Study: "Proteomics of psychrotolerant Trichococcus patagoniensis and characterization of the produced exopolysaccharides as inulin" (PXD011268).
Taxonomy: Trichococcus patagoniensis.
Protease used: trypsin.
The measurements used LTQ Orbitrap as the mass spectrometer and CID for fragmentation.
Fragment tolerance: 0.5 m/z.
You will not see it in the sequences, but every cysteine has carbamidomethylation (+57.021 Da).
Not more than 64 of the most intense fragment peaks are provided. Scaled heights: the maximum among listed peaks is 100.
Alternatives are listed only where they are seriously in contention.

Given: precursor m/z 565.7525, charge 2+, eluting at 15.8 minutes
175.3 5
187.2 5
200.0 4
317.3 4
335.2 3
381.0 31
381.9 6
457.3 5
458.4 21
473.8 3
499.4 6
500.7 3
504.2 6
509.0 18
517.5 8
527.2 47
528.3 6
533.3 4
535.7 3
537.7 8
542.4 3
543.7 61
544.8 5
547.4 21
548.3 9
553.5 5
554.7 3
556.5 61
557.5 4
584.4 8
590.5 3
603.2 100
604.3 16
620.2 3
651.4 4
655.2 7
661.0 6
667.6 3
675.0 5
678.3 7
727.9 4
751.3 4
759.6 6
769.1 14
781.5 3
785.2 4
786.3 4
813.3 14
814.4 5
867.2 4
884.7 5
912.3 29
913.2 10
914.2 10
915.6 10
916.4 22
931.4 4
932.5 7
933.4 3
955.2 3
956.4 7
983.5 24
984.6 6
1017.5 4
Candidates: {"ITM[Oxidation]NAMYDR": 0.99}
Modifications: oxidation on M3 | Calculated mass: 1129.4896 Da | Error: +0.7 ppm | Share of listed intensity explained: 23% | Bonds covered: 7 of 8 | Protein match: 6-phospho-beta-glucosidase (C8U37_104112, A0A2T5INR2) | Residues: 355-363 | Neutral mass: 1129.490 Da | Residues the ladder does not order: Y7-D8
What each peak is:
584.4	y4
655.2	y5
769.1	y6
916.4	y7
1017.5	y8
547.4	b5
678.3	b6
956.4	b8
751.3	y6-H2O
187.2	a2
556.5	precursor-H2O++
548.3	b5 isotope